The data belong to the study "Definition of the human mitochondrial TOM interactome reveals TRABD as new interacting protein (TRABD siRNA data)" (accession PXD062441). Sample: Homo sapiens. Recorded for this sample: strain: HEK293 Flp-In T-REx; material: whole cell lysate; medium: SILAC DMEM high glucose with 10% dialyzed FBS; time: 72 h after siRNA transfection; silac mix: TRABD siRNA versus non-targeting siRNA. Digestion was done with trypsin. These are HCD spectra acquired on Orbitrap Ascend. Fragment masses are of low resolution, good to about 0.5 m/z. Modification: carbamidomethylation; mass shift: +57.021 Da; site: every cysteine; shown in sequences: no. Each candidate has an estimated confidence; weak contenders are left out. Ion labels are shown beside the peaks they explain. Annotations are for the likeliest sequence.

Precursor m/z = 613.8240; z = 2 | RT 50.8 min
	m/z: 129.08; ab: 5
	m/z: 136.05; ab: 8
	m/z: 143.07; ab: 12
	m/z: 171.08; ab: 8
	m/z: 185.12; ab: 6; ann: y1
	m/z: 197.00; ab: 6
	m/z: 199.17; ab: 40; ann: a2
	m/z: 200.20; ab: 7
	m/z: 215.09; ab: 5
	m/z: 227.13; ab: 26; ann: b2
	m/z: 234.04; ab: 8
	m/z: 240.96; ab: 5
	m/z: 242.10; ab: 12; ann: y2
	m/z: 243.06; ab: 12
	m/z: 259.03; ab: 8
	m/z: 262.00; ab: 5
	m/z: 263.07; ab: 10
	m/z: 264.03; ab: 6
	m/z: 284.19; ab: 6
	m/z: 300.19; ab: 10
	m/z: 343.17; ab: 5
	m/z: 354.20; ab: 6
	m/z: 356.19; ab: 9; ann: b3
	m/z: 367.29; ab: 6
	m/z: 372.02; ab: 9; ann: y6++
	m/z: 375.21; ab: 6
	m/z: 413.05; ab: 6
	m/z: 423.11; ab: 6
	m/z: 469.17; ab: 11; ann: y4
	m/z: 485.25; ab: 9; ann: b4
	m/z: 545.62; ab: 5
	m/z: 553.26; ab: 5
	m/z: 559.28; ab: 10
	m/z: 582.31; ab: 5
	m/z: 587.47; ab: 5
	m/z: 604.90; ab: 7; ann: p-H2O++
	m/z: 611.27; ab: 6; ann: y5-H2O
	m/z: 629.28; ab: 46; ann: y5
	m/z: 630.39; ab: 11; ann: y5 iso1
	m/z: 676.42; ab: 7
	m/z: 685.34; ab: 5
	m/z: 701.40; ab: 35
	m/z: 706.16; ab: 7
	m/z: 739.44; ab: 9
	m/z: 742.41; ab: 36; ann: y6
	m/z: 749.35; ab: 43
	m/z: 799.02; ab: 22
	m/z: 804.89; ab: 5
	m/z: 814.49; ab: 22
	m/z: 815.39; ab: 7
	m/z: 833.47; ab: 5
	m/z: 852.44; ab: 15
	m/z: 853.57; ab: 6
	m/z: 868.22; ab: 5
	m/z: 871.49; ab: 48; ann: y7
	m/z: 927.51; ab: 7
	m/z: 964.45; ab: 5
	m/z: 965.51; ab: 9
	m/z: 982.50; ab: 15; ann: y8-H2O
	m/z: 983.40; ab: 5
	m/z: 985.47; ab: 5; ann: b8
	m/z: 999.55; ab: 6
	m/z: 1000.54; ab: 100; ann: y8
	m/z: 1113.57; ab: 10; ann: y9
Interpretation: LLEEICNLGR[Label:13C(6)15N(4)] (99%)
Modifications: a heavy SILAC label on R10
Chemical formula: C45[13C]6H89N11[15N]4O17S
Explained intensity: 50%
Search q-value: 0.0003
From protein: E3 ubiquitin-protein ligase HUWE1 (HUWE1, Q7Z6Z7)
Position in protein: 684-693
Observed mass: 1225.633 Da
Residues whose order the peaks leave open: N7-L8